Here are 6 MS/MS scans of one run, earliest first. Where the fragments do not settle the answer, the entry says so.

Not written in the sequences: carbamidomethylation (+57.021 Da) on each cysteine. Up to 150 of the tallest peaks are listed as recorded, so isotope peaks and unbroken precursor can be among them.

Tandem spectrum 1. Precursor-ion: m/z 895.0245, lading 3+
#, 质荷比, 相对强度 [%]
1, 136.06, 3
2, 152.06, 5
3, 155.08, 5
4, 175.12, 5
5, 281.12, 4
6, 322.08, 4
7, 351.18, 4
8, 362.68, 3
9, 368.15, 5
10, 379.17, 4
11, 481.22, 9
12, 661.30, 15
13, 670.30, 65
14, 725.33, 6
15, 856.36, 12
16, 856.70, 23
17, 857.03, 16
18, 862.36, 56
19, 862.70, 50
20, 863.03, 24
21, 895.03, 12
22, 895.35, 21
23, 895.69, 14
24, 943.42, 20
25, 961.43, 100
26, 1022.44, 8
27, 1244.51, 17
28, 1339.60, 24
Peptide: PGS[Phospho]GSSSGSSNSGSQPGSHPGSQSGSGER
Chance of being right: 0.35
Competing matches: PGSGS[Phospho]SSGSSNSGSQPGSHPGSQSGSGER, 0.20; PGSGSSS[Phospho]GSSNSGSQPGSHPGSQSGSGER, 0.15; PGSGSS[Phospho]SGSSNSGSQPGSHPGSQSGSGER, 0.10
Positional isomers that this scan does not fully resolve.
Observed mass: 2682.052 Da
Ions assigned, assuming the first: 961.43 is y10, 670.30 is y14^2+, 862.36 is parent-H3PO4^3+, 862.70 is parent-H3PO4^3+ isotope, 1339.60 is y14, 863.03 is parent-H3PO4^3+ 2nd isotope, 943.42 is y10-H2O, 1244.51 is y28-H3PO4^2+, 661.30 is y14-H2O^2+, 895.03 is parent^3+, 481.22 is y10^2+, 1022.44 is y22^2+, 725.33 is y15-H2O^2+, 155.08 is b2, 175.12 is y1, 368.15 is b5-H3PO4, 322.08 is b3, 281.12 is b4-H3PO4, 379.17 is int PGSH

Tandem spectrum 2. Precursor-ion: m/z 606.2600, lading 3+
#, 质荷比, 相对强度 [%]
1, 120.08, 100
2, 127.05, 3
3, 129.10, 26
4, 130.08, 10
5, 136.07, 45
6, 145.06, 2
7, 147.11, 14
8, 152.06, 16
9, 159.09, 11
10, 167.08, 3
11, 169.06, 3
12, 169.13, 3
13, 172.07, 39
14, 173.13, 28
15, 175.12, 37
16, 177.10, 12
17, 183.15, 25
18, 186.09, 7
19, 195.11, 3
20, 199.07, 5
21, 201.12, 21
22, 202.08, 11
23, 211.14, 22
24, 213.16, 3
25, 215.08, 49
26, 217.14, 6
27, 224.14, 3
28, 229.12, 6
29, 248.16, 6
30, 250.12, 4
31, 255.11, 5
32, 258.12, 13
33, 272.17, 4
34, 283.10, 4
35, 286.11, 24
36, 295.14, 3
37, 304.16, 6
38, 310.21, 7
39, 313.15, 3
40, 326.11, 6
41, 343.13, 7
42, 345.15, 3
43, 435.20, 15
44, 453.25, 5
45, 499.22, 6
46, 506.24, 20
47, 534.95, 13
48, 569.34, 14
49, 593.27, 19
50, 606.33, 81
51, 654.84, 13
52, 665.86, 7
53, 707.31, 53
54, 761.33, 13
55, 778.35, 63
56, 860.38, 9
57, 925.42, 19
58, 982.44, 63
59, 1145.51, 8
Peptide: [Carbamyl]-GNAGQSNYGFANSAMER
Chance of being right: 0.80
Observed mass: 1815.758 Da
Ions assigned: 120.08 is imm F, 982.44 is y9, 778.35 is y7, 707.31 is y6, 215.08 is b2, 136.07 is imm Y, 175.12 is y1, 286.11 is b3, 506.24 is y4, 925.42 is y8, 593.27 is y5, 435.20 is y3, 761.33 is y7-NH3, 258.12 is a3, 202.08 is int SN, 343.13 is b4, 186.09 is int NA, 304.16 is y2, 326.11 is b4-NH3, 345.15 is y6-H2O^2+

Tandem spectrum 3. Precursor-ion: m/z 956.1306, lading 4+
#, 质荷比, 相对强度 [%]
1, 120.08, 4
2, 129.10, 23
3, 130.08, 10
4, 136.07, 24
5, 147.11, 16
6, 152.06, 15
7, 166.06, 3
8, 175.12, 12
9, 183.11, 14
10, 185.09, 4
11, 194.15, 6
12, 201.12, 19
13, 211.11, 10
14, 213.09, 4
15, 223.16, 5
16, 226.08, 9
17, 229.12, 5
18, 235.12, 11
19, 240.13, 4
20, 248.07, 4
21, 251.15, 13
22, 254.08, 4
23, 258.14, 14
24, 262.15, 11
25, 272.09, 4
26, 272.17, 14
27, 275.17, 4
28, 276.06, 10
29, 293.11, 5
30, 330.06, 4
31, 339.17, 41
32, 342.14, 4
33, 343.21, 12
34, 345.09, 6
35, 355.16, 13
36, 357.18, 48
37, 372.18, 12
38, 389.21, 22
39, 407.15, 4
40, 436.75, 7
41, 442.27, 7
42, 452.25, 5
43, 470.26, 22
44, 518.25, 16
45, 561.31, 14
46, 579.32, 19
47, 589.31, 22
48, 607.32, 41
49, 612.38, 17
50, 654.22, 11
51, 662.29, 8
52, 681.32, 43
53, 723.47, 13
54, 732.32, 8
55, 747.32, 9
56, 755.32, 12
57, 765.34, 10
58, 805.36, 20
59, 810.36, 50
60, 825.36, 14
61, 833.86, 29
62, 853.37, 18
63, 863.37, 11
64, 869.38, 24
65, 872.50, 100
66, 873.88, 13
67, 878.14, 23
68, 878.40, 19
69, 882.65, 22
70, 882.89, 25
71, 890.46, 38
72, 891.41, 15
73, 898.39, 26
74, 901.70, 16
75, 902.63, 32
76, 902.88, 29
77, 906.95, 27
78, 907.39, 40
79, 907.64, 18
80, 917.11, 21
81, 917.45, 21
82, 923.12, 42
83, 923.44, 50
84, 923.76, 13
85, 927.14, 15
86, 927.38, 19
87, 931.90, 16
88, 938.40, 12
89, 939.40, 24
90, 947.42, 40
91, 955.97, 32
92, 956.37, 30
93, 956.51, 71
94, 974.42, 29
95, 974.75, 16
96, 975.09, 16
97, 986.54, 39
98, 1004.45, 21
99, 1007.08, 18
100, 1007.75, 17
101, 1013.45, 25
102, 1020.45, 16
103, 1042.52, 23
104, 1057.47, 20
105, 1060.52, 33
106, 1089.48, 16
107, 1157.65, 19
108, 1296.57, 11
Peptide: EVQIHPDS[Phospho]DQIS[Phospho]GLHGNSFHS[Phospho]EDEIEYENQK
Chance of being right: 0.45
Competing matches: EVQIHPDS[Phospho]DQISGLHGNS[Phospho]FHS[Phospho]EDEIEYENQK, 0.20; EVQIHPDS[Phospho]DQIS[Phospho]GLHGNS[Phospho]FHSEDEIEYENQK, 0.10; EVQIHPDSDQIS[Phospho]GLHGNS[Phospho]FHS[Phospho]EDEIEYENQK, 0.05
Positional isomers that this scan does not fully resolve.
Protein match: Receptor-type tyrosine-protein kinase FLT3 (FLT3, P36888)
Observed mass: 3820.493 Da
Ions assigned, assuming the first: 810.36 is y6, 357.18 is b3, 681.32 is y5, 607.32 is b5, 339.17 is b3-H2O, 136.07 is imm Y, 129.10 is y1-H2O, 470.26 is b4, 389.21 is y3, 589.31 is b5-H2O, 201.12 is a2, 579.32 is a5, 518.25 is y4, 147.11 is y1, 825.36 is y13-H3PO4^2+, 258.14 is y2-NH3, 372.18 is y3-NH3, 1296.57 is y10, 211.11 is b2-H2O, 130.08 is y1-NH3, 229.12 is b2, 452.25 is b4-H2O, 407.15 is int YEN, 275.17 is y2, 120.08 is imm F

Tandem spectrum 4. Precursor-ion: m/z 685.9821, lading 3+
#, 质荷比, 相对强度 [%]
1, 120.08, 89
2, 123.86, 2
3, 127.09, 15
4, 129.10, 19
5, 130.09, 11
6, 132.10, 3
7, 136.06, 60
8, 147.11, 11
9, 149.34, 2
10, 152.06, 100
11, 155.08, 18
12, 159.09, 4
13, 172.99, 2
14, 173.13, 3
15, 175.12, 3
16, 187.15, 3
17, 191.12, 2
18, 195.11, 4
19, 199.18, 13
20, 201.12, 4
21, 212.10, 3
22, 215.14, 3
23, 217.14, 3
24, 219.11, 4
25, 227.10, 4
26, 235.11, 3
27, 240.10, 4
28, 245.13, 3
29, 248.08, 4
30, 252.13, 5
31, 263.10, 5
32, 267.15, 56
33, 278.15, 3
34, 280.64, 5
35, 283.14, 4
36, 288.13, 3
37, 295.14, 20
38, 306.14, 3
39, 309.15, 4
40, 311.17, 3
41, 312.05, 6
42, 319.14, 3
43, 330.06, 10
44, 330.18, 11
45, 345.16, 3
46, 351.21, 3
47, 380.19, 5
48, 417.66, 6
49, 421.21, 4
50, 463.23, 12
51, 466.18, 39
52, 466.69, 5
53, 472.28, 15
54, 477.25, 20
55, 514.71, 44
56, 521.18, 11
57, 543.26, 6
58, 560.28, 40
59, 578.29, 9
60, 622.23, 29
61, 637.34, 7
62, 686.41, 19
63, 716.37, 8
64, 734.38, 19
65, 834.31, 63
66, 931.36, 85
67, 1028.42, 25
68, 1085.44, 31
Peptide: FFPPPNATVGPPPDTY[Phospho]MK
Chance of being right: 0.99
Modified residues: phosphorylation on Y16
Precursor error: +1.5 ppm
Protein match: Cleavage and polyadenylation specificity factor subunit 7 (CPSF7, Q8N684)
Observed mass: 2054.924 Da
Order not shown by the fragments: P3-V9, P13-D14
Ions assigned: 120.08 is imm F, 931.36 is y7, 834.31 is y6, 267.15 is a2, 514.71 is y8^2+, 466.18 is y7^2+, 1085.44 is y9, 622.23 is y4, 1028.42 is y8, 295.14 is b2, 477.25 is int PPPNA, 129.10 is y1-H2O, 155.08 is int GP, 127.09 is int GP-CO, 521.18 is y3, 130.09 is y1-NH3, 147.11 is y1, 578.29 is int PPPNAT, 417.66 is y6^2+, 466.69 is y7^2+ isotope, 252.13 is int GPP, 380.19 is int PPNA, 283.14 is int PNA, 201.12 is int TV, 195.11 is int PP, 278.15 is y2, 212.10 is int PN, 173.13 is int TV-CO, 245.13 is int FP

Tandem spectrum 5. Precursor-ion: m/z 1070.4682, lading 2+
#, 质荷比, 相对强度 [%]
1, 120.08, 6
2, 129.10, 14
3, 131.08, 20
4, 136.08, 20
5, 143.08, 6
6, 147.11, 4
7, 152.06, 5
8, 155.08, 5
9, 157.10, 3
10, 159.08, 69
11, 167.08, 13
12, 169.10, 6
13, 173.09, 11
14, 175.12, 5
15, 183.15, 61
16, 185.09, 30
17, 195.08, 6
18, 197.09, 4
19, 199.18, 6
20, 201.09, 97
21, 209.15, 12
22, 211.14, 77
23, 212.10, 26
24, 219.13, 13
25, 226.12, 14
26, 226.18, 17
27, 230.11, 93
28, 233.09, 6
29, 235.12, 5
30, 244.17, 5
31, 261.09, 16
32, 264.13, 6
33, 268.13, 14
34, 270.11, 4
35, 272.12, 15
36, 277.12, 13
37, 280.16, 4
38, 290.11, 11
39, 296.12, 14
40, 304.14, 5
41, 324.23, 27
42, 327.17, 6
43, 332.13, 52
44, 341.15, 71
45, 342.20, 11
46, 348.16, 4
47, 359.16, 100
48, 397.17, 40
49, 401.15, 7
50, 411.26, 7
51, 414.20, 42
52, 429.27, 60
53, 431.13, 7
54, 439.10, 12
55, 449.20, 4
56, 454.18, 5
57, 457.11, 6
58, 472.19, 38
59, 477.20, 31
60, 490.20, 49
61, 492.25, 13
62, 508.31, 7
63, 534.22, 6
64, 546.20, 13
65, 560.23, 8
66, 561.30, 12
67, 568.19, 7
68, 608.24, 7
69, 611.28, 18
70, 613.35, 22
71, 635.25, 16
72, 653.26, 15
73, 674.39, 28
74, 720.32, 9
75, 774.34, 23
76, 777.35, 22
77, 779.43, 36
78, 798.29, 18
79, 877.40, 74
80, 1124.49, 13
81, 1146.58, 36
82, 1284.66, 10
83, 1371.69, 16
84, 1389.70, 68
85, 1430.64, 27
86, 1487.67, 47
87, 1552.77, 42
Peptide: SAAEMYGSVTEHPS[Phospho]PSPLLS
Chance of being right: 0.90
Competing matches: SAAEMYGSVTEHPSPS[Phospho]PLLS, 0.05
Positional isomers that this scan does not fully resolve.
Modified residues: phosphorylation on S14
Precursor error: -0.6 ppm
Protein match: Heterogeneous nuclear ribonucleoproteins C1/C2 (HNRNPC, P07910)
Observed mass: 2138.922 Da
Order not shown by the fragments: S1-A2, S8-H12, P13-S14, P15-S16, P17-L18, L19-S20
Ions assigned, assuming the first: 359.16 is b4, 201.09 is int AE, 230.11 is b3, 211.14 is int PL, 877.40 is y8, 341.15 is b4-H2O, 159.08 is b2, 1389.70 is y14-H3PO4, 183.15 is int PL-CO, 429.27 is y4, 332.13 is int AEM, 490.20 is b5, 1487.67 is y14, 1552.77 is y15-H3PO4, 472.19 is b5-H2O, 779.43 is y8-H3PO4, 1146.58 is y11-H3PO4, 185.09 is int PS, 324.23 is int PLL, 1430.64 is y13, 212.10 is b3-H2O, 613.35 is y6, 136.08 is imm Y, 131.08 is a2, 635.25 is b6-H2O, 261.09 is int EM, 653.26 is b6, 272.12 is int AAE, 219.13 is y2, 167.08 is int PS-H2O, 173.09 is int AE-CO, 411.26 is y4-H2O, 508.31 is int PSPLL, 143.08 is int AA, 233.09 is int EM-CO, 235.12 is int HP, 157.10 is int PS-CO

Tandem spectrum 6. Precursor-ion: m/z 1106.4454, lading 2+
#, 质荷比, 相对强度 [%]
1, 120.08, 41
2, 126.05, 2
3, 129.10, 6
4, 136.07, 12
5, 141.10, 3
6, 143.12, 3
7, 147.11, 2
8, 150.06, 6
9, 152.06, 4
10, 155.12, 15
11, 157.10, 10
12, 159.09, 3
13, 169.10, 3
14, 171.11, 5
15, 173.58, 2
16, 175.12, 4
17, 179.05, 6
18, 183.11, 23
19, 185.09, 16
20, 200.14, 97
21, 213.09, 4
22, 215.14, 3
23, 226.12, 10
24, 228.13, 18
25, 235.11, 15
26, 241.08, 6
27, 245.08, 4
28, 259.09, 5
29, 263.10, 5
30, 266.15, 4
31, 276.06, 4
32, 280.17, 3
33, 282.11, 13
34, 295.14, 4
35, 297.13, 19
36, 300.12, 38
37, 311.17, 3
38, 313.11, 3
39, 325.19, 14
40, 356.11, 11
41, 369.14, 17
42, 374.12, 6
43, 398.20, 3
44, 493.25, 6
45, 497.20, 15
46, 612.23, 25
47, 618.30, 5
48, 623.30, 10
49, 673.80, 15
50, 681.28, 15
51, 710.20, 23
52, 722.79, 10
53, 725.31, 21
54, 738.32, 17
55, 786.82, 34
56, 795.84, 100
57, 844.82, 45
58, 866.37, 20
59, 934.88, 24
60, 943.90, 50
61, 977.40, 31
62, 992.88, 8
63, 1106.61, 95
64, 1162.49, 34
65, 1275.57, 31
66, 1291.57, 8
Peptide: NLPSDS[Phospho]QDLGQHGLEEDFM
Chance of being right: 0.60
Competing matches: NLPS[Phospho]DSQDLGQHGLEEDFM, 0.15
Positional isomers that this scan does not fully resolve.
Observed mass: 2210.876 Da
Ions assigned, assuming the first: 200.14 is a2, 943.90 is y17-H3PO4^2+, 120.08 is imm F, 300.12 is int PSD, 1162.49 is y10, 977.40 is y8, 1275.57 is y11, 710.20 is int PSDS[Phospho]QD, 297.13 is y2, 228.13 is b2, 325.19 is b3, 282.11 is int PSD-H2O, 356.11 is int EED-H2O, 992.88 is y17^2+, 374.12 is int EED, 150.06 is y1

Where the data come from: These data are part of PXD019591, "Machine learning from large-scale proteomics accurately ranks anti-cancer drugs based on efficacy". In terms of species, the sample is from Homo sapiens. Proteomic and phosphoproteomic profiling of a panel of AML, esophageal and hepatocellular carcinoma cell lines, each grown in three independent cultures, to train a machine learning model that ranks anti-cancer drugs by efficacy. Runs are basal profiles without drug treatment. Experimental condition: material: cancer cell line. Cleaved with trypsin. The peptides were measured on Q Exactive Plus.